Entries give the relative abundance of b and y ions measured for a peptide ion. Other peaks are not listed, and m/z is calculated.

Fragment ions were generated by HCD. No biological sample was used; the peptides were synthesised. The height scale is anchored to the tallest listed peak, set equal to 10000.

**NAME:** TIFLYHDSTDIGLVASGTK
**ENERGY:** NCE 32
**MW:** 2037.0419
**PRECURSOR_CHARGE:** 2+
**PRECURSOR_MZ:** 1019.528
peak_mz=147.1128, intensity=1729, ann=y1
peak_mz=215.1390, intensity=6553, ann=b2
peak_mz=248.1605, intensity=1395, ann=y2
peak_mz=305.1819, intensity=2610, ann=y3
peak_mz=362.2074, intensity=10000, ann=b3
peak_mz=392.2140, intensity=4382, ann=y4
peak_mz=463.2511, intensity=6006, ann=y5
peak_mz=475.2915, intensity=2291, ann=b4
peak_mz=562.3195, intensity=2820, ann=y6
peak_mz=638.3548, intensity=1179, ann=b5
peak_mz=682.3301, intensity=940, ann=b12++
peak_mz=700.8544, intensity=4912, ann=y14++
peak_mz=732.4250, intensity=4468, ann=y8
peak_mz=775.4138, intensity=1565, ann=b6
peak_mz=782.3861, intensity=1908, ann=y15++
peak_mz=838.9282, intensity=714, ann=y16++
peak_mz=845.5091, intensity=3281, ann=y9
peak_mz=890.4407, intensity=1172, ann=b7
peak_mz=912.4623, intensity=2976, ann=y17++
peak_mz=960.5360, intensity=1208, ann=y10
peak_mz=1061.5837, intensity=1360, ann=y11
peak_mz=1078.5204, intensity=903, ann=b9
peak_mz=1148.6157, intensity=3271, ann=y12
peak_mz=1193.5474, intensity=1904, ann=b10
peak_mz=1263.6427, intensity=5396, ann=y13
peak_mz=1306.6313, intensity=798, ann=b11
peak_mz=1363.6528, intensity=1976, ann=b12
peak_mz=1400.7015, intensity=4568, ann=y14
peak_mz=1476.7369, intensity=1443, ann=b13
peak_mz=1563.7649, intensity=2976, ann=y15
peak_mz=1575.8053, intensity=716, ann=b14

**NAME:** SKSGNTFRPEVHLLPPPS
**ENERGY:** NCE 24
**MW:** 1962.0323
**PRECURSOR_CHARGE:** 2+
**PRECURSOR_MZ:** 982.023
peak_mz=203.1026, intensity=401, ann=y2
peak_mz=300.1554, intensity=867, ann=y3
peak_mz=397.2082, intensity=10000, ann=y4
peak_mz=510.2922, intensity=235, ann=y5
peak_mz=670.8389, intensity=151, ann=b12++
peak_mz=727.3810, intensity=367, ann=b13++
peak_mz=783.9230, intensity=1611, ann=b14++
peak_mz=832.4493, intensity=1531, ann=b15++
peak_mz=878.4479, intensity=85, ann=b8
peak_mz=880.9758, intensity=507, ann=b16++
peak_mz=929.5021, intensity=220, ann=b17++
peak_mz=1104.5432, intensity=96, ann=b10
peak_mz=1340.6705, intensity=165, ann=b12
peak_mz=1453.7546, intensity=228, ann=b13
peak_mz=1566.8387, intensity=4624, ann=b14
peak_mz=1663.8915, intensity=88, ann=b15

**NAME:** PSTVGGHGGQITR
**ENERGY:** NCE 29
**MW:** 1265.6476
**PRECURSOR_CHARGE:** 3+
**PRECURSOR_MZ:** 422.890
peak_mz=175.1190, intensity=955, ann=y1
peak_mz=185.0921, intensity=1582, ann=b2
peak_mz=276.1666, intensity=472, ann=y2
peak_mz=318.6586, intensity=569, ann=b7++
peak_mz=384.7092, intensity=1733, ann=y7++
peak_mz=385.2082, intensity=801, ann=b4
peak_mz=389.2507, intensity=373, ann=y3
peak_mz=413.2199, intensity=643, ann=y8++
peak_mz=441.7307, intensity=4111, ann=y9++
peak_mz=442.2296, intensity=1844, ann=b5
peak_mz=491.2649, intensity=4373, ann=y10++
peak_mz=541.7887, intensity=4175, ann=y11++
peak_mz=574.3307, intensity=807, ann=y5
peak_mz=585.3047, intensity=10000, ann=y12++
peak_mz=631.3522, intensity=3394, ann=y6
peak_mz=768.4111, intensity=381, ann=y7
peak_mz=825.4326, intensity=414, ann=y8
peak_mz=882.4540, intensity=1844, ann=y9

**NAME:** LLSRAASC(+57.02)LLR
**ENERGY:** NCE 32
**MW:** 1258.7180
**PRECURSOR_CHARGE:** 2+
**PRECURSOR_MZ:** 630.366
peak_mz=175.1190, intensity=10000, ann=y1
peak_mz=227.1754, intensity=3003, ann=b2
peak_mz=271.1765, intensity=1919, ann=b5++
peak_mz=288.2030, intensity=817, ann=y2
peak_mz=314.2074, intensity=289, ann=b3
peak_mz=401.2871, intensity=378, ann=y3
peak_mz=430.2263, intensity=1077, ann=b8++
peak_mz=470.3085, intensity=1475, ann=b4
peak_mz=473.7662, intensity=591, ann=y8++
peak_mz=486.7684, intensity=567, ann=b9++
peak_mz=517.2822, intensity=1488, ann=y9++
peak_mz=541.3456, intensity=286, ann=b5
peak_mz=543.3104, intensity=193, ann=b10++
peak_mz=561.3177, intensity=428, ann=y4
peak_mz=573.8242, intensity=750, ann=y10++
peak_mz=612.3828, intensity=809, ann=b6
peak_mz=648.3497, intensity=1652, ann=y5
peak_mz=699.4148, intensity=865, ann=b7
peak_mz=719.3868, intensity=3103, ann=y6
peak_mz=790.4240, intensity=4709, ann=y7
peak_mz=859.4454, intensity=2930, ann=b8
peak_mz=972.5295, intensity=3704, ann=b9
peak_mz=1085.6135, intensity=4331, ann=b10

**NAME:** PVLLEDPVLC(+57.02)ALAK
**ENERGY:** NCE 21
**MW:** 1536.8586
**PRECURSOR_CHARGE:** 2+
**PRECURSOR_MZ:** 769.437
peak_mz=147.1128, intensity=855, ann=y1
peak_mz=197.1284, intensity=7646, ann=b2
peak_mz=218.1499, intensity=1465, ann=y2
peak_mz=310.2125, intensity=9980, ann=b3
peak_mz=331.2340, intensity=545, ann=y3
peak_mz=402.2711, intensity=627, ann=y4
peak_mz=423.2966, intensity=6704, ann=b4
peak_mz=552.3392, intensity=6602, ann=b5
peak_mz=562.3018, intensity=1483, ann=y5
peak_mz=614.8339, intensity=318, ann=y11++
peak_mz=667.3661, intensity=8940, ann=b6
peak_mz=671.3760, intensity=5679, ann=y12++
peak_mz=675.3858, intensity=901, ann=y6
peak_mz=720.9102, intensity=933, ann=y13++
peak_mz=774.4542, intensity=341, ann=y7
peak_mz=863.4873, intensity=793, ann=b8
peak_mz=871.5070, intensity=10000, ann=y8
peak_mz=976.5714, intensity=1039, ann=b9
peak_mz=986.5339, intensity=7568, ann=y9
peak_mz=1115.5765, intensity=9150, ann=y10
peak_mz=1136.6021, intensity=528, ann=b10
peak_mz=1207.6392, intensity=504, ann=b11
peak_mz=1228.6606, intensity=5977, ann=y11
peak_mz=1320.7231, intensity=767, ann=b12
peak_mz=1341.7446, intensity=6523, ann=y12
peak_mz=1391.7603, intensity=574, ann=b13

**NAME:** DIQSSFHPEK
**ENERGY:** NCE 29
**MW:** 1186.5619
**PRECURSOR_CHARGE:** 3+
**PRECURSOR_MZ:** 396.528
peak_mz=147.1128, intensity=2856, ann=y1
peak_mz=187.1077, intensity=197, ann=y3++
peak_mz=229.1183, intensity=1111, ann=b2
peak_mz=255.6372, intensity=172, ann=y4++
peak_mz=276.1554, intensity=1216, ann=y2
peak_mz=329.1714, intensity=532, ann=y5++
peak_mz=372.6874, intensity=868, ann=y6++
peak_mz=373.2082, intensity=10000, ann=y3
peak_mz=416.2034, intensity=1449, ann=y7++
peak_mz=510.2671, intensity=1525, ann=y4
peak_mz=657.3355, intensity=1024, ann=y5
peak_mz=744.3675, intensity=1555, ann=y6
peak_mz=831.3995, intensity=1168, ann=y7

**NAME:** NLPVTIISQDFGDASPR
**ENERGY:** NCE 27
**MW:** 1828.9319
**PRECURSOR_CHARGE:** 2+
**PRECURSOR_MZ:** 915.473
peak_mz=175.1190, intensity=193, ann=y1
peak_mz=228.1343, intensity=1809, ann=b2
peak_mz=272.1717, intensity=1709, ann=y2
peak_mz=325.1870, intensity=1620, ann=b3
peak_mz=359.2037, intensity=1345, ann=y3
peak_mz=424.2554, intensity=995, ann=b4
peak_mz=430.2408, intensity=1912, ann=y4
peak_mz=525.3031, intensity=912, ann=b5
peak_mz=540.2413, intensity=54, ann=y10++
peak_mz=545.2678, intensity=438, ann=y5
peak_mz=596.7833, intensity=119, ann=y11++
peak_mz=602.2892, intensity=1241, ann=y6
peak_mz=638.3872, intensity=1398, ann=b6
peak_mz=703.8492, intensity=282, ann=y13++
peak_mz=749.3577, intensity=1866, ann=y7
peak_mz=751.4713, intensity=1010, ann=b7
peak_mz=801.9097, intensity=10000, ann=y15++
peak_mz=838.5033, intensity=211, ann=b8
peak_mz=858.4518, intensity=383, ann=y16++
peak_mz=864.3846, intensity=2300, ann=y8
peak_mz=992.4432, intensity=2186, ann=y9
peak_mz=1079.4752, intensity=8926, ann=y10
peak_mz=1081.5887, intensity=109, ann=b10
peak_mz=1192.5593, intensity=7988, ann=y11
peak_mz=1228.6572, intensity=82, ann=b11
peak_mz=1305.6433, intensity=2377, ann=y12
peak_mz=1400.7056, intensity=41, ann=b13
peak_mz=1406.6910, intensity=3806, ann=y13
peak_mz=1471.7427, intensity=61, ann=b14
peak_mz=1505.7594, intensity=624, ann=y14
peak_mz=1558.7748, intensity=90, ann=b15
peak_mz=1602.8123, intensity=2581, ann=y15

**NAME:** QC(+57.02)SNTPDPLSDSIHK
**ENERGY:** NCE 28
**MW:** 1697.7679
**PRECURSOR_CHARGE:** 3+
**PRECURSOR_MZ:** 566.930
peak_mz=147.1128, intensity=775, ann=y1
peak_mz=284.1717, intensity=1149, ann=y2
peak_mz=289.0965, intensity=808, ann=b2
peak_mz=343.6770, intensity=530, ann=y6++
peak_mz=376.1285, intensity=286, ann=b3
peak_mz=397.2558, intensity=220, ann=y3
peak_mz=448.7455, intensity=10000, ann=y8++
peak_mz=484.2878, intensity=856, ann=y4
peak_mz=490.1714, intensity=531, ann=b4
peak_mz=506.2589, intensity=489, ann=y9++
peak_mz=554.7853, intensity=3938, ann=y10++
peak_mz=591.2191, intensity=2515, ann=b5
peak_mz=599.3148, intensity=1175, ann=y5
peak_mz=605.3091, intensity=1289, ann=y11++
peak_mz=662.3306, intensity=129, ann=y12++
peak_mz=686.3468, intensity=7900, ann=y6
peak_mz=705.8466, intensity=796, ann=y13++
peak_mz=785.8619, intensity=121, ann=y14++
peak_mz=799.4308, intensity=2080, ann=y7
peak_mz=803.2988, intensity=2898, ann=b7
peak_mz=896.4836, intensity=6230, ann=y8
peak_mz=900.3516, intensity=112, ann=b8
peak_mz=1011.5106, intensity=925, ann=y9
peak_mz=1108.5634, intensity=958, ann=y10

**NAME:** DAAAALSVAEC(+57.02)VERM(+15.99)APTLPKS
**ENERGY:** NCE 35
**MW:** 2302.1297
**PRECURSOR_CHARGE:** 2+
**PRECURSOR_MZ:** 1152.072
peak_mz=187.0713, intensity=1237, ann=b2
peak_mz=234.1448, intensity=1403, ann=y2
peak_mz=258.1085, intensity=4609, ann=b3
peak_mz=329.1456, intensity=5215, ann=b4
peak_mz=331.1976, intensity=10000, ann=y3
peak_mz=400.1827, intensity=6738, ann=b5
peak_mz=444.2816, intensity=1218, ann=y4
peak_mz=513.2667, intensity=2207, ann=b6
peak_mz=545.3293, intensity=158, ann=y5
peak_mz=600.2988, intensity=1083, ann=b7
peak_mz=642.3821, intensity=2415, ann=y6
peak_mz=699.3672, intensity=274, ann=b8
peak_mz=713.4192, intensity=446, ann=y7
peak_mz=722.3484, intensity=435, ann=b14++
peak_mz=770.4043, intensity=295, ann=b9
peak_mz=795.8661, intensity=358, ann=b15++
peak_mz=802.8922, intensity=162, ann=y14++
peak_mz=852.4264, intensity=142, ann=y15++
peak_mz=860.4546, intensity=161, ann=y8
peak_mz=895.9424, intensity=376, ann=y16++
peak_mz=899.4469, intensity=153, ann=b10
peak_mz=988.0030, intensity=184, ann=y18++
peak_mz=1016.5557, intensity=441, ann=y9
peak_mz=1023.5215, intensity=159, ann=y19++
peak_mz=1059.0402, intensity=122, ann=y20++
peak_mz=1094.5587, intensity=334, ann=y21++
peak_mz=1145.5983, intensity=200, ann=y10
peak_mz=1244.6667, intensity=133, ann=y11
peak_mz=1404.6974, intensity=140, ann=y12
peak_mz=1533.7400, intensity=178, ann=y13
peak_mz=1604.7771, intensity=174, ann=y14

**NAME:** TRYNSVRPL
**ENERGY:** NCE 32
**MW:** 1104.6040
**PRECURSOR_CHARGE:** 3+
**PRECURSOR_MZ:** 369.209
peak_mz=132.1019, intensity=519, ann=y1
peak_mz=229.1547, intensity=3708, ann=y2
peak_mz=258.1561, intensity=3201, ann=b2
peak_mz=343.2032, intensity=820, ann=y6++
peak_mz=385.2558, intensity=10000, ann=y3
peak_mz=421.2194, intensity=1315, ann=b3
peak_mz=439.2356, intensity=580, ann=b7++
peak_mz=484.3242, intensity=3755, ann=y4
peak_mz=502.7854, intensity=403, ann=y8++
peak_mz=535.2623, intensity=3057, ann=b4
peak_mz=571.3562, intensity=2769, ann=y5
peak_mz=685.3992, intensity=244, ann=y6
peak_mz=721.3628, intensity=414, ann=b6